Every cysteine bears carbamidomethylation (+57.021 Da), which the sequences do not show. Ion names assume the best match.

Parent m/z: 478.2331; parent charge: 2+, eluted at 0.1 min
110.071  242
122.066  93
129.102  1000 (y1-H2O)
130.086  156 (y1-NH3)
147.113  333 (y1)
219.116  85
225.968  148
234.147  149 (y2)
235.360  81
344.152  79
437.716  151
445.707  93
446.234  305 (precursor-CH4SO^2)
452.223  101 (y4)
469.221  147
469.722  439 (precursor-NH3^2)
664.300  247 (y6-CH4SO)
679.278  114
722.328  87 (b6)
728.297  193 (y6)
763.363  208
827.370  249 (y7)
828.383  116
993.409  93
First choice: KVM(ox)EMSSK
P(correct): 90%
Alternatives: KVMEM(ox)SSK 5%
The fragments leave the site open.
Modified residues: oxidation on M3; Share of listed intensity explained: 66%; Bond coverage: 5 of 7; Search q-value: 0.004; Observed mass: 954.452 Da; Stretches of unproven order: M3-E4, M5-S6

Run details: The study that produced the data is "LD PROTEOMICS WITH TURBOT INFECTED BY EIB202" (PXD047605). The specimen is from Scophthalmus maximus. Sample details: material: liver lipid droplets; time: 48 hours post-injection; treatment: PBS injection (control). The digest was prepared with trypsin. The peptide ions were fragmented by HCD; the mass spectrometer was Q Exactive HF.